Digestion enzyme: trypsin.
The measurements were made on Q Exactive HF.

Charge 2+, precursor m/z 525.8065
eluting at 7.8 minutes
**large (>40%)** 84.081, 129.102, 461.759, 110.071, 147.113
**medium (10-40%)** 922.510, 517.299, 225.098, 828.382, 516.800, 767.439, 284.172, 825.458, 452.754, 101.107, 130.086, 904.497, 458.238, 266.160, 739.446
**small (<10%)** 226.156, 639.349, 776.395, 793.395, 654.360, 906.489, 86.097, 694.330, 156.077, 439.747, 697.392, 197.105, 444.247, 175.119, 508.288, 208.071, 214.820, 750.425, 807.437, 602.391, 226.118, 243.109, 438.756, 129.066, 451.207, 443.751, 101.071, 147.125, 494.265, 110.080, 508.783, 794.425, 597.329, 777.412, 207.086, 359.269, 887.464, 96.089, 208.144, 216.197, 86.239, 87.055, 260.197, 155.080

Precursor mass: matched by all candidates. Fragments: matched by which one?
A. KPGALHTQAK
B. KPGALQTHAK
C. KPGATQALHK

Answer: C (KPGATQALHK). Matched b and y ion counts: 8 for A, 8 for B and 11 for C.

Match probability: 0.99
Fragment matches: 84.081 = Imm-K-NH3 | 86.097 = Imm-L/I | 101.071 = Imm-Q | 101.107 = a(1) | 110.071 = Imm-H | 129.102 = y(1)-H2O | 130.086 = y(1)-NH3 | 147.113 = y(1) | 155.080 = PG internal | 208.144 = b(2)-H2O | 226.118 = PGA internal | 226.156 = b(2) | 266.160 = y(2)-H2O | 284.172 = y(2) | 443.751 = b(9)-H2O(2+) | 452.754 = b(9)(2+) | 461.759 = y(9)(2+) | 516.800 = precursor-H2O(2+) | 517.299 = precursor-H2O(2+) 13C | 654.360 = b(7) | 697.392 = y(6) | 767.439 = b(8) | 825.458 = y(8) | 887.464 = b(9)-NH3 | 904.497 = b(9) | 922.510 = y(9)
Looks chimeric with: GANAHKDVLK, charge 2, m/z 526.80; its peaks: 129.066 = b(2) | 243.109 = b(3) | 260.197 = y(2) | 451.207 = b(5) | 602.391 = y(5) | 694.330 = b(7) | 739.446 = y(6) | 793.395 = b(8)